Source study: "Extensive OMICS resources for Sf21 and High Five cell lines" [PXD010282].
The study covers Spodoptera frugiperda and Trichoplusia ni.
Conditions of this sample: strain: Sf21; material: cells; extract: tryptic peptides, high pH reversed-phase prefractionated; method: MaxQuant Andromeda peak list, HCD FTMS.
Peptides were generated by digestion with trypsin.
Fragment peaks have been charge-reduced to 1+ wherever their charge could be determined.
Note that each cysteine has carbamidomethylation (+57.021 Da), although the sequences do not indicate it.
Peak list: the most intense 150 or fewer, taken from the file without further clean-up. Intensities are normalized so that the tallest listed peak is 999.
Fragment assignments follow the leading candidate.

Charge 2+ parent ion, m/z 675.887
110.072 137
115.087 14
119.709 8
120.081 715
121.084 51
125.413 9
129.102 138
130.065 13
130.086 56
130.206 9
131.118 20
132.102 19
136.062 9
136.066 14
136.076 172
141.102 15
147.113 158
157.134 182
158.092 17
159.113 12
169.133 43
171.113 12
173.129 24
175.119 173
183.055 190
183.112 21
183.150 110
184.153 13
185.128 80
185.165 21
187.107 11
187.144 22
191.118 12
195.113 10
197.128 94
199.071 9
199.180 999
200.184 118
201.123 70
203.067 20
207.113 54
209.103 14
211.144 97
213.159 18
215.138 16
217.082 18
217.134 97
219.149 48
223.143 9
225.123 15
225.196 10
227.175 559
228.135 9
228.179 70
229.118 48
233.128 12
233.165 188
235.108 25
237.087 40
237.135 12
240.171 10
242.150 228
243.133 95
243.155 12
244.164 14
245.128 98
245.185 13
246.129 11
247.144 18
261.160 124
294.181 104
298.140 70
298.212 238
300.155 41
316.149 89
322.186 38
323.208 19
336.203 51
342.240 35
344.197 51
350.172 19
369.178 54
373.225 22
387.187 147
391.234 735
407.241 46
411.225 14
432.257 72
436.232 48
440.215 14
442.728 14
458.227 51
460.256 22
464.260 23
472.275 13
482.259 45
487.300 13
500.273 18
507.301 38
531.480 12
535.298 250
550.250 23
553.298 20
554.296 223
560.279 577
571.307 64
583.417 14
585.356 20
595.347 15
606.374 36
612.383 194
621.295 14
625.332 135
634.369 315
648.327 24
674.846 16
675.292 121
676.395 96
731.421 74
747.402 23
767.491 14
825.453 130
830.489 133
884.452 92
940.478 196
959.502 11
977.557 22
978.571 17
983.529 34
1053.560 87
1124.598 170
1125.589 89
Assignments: y(1) +K 147.113, y(2) +F 294.181, y(3) +P 391.234, y(4) +Y 554.296, y(5) +A 625.332, y(7) +SI 825.453, y(8) +D 940.478, y(9) +I 1053.560, y(10) +A 1124.598, b(2) +LI 227.175, b(3) +A 298.212, y(1)-H2O 129.102, y(1)-NH3 130.086, y(3)-H2O 373.225, b(6)-H2O 595.347, a(2) 199.180, IA-CO internal 157.134, SI-CO internal 173.129, SI-H2O internal 183.112, IA internal 185.128, SI internal 201.123, DS internal 203.067, AY-CO internal 207.113, PF-CO internal 217.134, ID internal 229.118, AY internal 235.108, PF internal 245.128, IDS-H2O internal 298.140, AID internal 300.155, IDS internal 316.149, AIDS internal 387.187, Imm-F 120.081, Imm-Y 136.076, Imm-F isotope 121.084, a(2) isotope 200.184, b(2) isotope 228.179, PF internal isotope 246.129
Peptide matches:
1. LIAIDSIAYPFK (99%)
PTMs: none; Calculated monoisotopic mass: 1349.7595 Da; Matched intensity: 55%; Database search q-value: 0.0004; Residues whose order the peaks leave open: S6-I7